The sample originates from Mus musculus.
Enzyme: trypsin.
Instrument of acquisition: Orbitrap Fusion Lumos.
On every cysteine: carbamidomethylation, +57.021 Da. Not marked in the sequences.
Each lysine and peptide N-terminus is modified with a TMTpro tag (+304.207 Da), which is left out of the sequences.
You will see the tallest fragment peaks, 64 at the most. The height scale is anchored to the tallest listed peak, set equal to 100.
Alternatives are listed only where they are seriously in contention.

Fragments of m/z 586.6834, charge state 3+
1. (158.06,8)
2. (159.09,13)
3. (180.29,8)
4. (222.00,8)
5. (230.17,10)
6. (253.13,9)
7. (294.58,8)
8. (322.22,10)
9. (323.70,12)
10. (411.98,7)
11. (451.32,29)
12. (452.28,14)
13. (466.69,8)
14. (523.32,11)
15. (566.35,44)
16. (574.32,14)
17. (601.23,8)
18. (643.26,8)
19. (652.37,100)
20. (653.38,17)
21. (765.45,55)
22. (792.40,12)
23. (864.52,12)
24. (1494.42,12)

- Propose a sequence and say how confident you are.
  FAEIVNTLDK
Assignment confidence: secure

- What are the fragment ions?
  451.32 y1; 452.28 b1; 523.32 b2; 566.35 y2; 652.37 b3; 765.45 b4; 864.52 b5

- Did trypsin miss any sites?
  Missed cleavages: none.